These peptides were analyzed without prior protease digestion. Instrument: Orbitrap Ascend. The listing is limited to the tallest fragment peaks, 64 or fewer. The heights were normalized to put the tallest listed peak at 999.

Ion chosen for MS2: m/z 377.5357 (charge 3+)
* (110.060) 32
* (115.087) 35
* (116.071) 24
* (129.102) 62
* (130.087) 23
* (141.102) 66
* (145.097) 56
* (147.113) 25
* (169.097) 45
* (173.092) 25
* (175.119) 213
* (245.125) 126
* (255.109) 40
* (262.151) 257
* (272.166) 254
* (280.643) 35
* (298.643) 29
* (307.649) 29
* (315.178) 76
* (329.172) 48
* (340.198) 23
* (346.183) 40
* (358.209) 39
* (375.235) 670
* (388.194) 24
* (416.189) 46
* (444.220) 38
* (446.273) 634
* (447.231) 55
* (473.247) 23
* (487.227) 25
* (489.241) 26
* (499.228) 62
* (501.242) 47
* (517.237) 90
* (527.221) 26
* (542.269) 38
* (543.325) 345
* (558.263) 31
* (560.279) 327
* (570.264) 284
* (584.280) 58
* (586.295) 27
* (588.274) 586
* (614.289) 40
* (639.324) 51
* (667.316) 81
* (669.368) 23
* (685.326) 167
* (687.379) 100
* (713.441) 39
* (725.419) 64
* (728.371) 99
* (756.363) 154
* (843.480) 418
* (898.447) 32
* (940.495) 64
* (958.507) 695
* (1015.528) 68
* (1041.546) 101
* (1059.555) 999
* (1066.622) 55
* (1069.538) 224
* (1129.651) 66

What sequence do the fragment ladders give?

The neutral mass is 1129.585 Da for the 3+ precursor at m/z 377.5357.

y ladder from the C-terminus, baseline water + proton = 19.018:
y1 175.119: +156.101 = R
y2 262.151: +87.032 = S
y3 375.235: +113.084 = L/I
y4 446.273: +71.038 = A
y5 543.325: +97.052 = P
y7 687.379: +144.054 = a gap that fits G + S (order open)
y8 843.480: +156.101 = R
y9 958.507: +115.027 = D
y10 1059.555: +101.048 = T
Step from the final y ion to the whole peptide (MH+): 71.04 = A

With a proton (1.007) as the starting point, the b ladder from the N-terminus reads:
b2 173.092: +172.085 = a gap that fits A + T (order open)
b4 444.220: +271.128 = a gap that fits D + R (order open)
b5 501.242: +57.022 = G
b6 588.274: +87.032 = S
b7 685.326: +97.052 = P
b8 756.363: +71.037 = A
MH+ less water exceeds the last b ion by 356.22, corresponding to unidentified residues

The peptide assignment is ATDRGSPALSR, for which the calculated mass is 1129.584 Da. Telling L from I takes more than these masses.

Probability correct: 99%
Assignments: 141.10 is internal PA-CO, 145.10 is a2, 169.10 is internal PA, 173.09 is b2, 175.12 is y1, 245.13 is y2-NH3, 262.15 is y2, 272.17 is y5(2+), 358.21 is y3-NH3, 375.24 is y3, 416.19 is internal DRGS, 444.22 is b4, 446.27 is y4, 473.25 is a5, 501.24 is b5, 543.33 is y5, 560.28 is a6, 570.26 is b6-H2O, 588.27 is b6, 667.32 is b7-H2O, 669.37 is y7-H2O, 685.33 is b7, 687.38 is y7, 728.37 is a8, 756.36 is b8, 843.48 is y8, 940.50 is y9-H2O, 958.51 is y9, 1041.55 is y10-H2O, 1059.56 is y10